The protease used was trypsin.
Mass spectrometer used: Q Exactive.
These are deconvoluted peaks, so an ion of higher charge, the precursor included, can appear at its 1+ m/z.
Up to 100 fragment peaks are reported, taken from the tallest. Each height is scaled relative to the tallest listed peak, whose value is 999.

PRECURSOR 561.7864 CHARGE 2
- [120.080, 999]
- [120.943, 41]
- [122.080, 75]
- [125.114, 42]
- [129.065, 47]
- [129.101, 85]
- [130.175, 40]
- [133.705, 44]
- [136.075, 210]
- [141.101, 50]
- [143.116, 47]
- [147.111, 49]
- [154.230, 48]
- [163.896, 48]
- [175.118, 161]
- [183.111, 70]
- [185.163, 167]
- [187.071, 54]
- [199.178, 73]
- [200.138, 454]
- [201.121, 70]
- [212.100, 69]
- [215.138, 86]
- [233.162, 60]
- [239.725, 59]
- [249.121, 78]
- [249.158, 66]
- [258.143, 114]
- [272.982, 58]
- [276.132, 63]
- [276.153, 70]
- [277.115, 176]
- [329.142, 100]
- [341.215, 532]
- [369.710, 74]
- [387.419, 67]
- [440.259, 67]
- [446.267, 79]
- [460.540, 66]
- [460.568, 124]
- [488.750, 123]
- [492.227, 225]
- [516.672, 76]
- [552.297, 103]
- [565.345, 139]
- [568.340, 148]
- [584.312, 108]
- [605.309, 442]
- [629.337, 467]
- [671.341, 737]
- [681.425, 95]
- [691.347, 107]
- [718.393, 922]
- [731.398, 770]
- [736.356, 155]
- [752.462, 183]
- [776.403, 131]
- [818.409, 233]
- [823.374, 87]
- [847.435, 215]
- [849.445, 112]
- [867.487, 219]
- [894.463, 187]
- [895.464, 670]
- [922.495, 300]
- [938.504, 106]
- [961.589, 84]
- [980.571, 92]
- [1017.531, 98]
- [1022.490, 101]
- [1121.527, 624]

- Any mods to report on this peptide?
  No, none.

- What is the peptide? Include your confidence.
  GAFELITDEK
ID confidence: firm
Alternatives: none found

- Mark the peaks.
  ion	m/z
y1	147.111
y2	276.153
y4	492.227
y5	605.309
y6	718.393
y7	847.435
b2	129.065
b3	276.132
y1-H2O	129.101
y2-H2O	258.143
y8-H2O^2	488.750
imm. F	120.080

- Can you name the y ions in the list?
  y1, y2, y4, y5, y6 and y7.

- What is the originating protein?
  (thale cress) hypothetical protein (AT9943_LOCUS3462, A0A7G2E2S3), residues 254 to 263; number of other genes with the same peptide: 4.

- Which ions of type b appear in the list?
  b2 and b3.

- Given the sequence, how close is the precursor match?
  Taking 561.7875 as the calculated m/z, the error equals -2.0 ppm.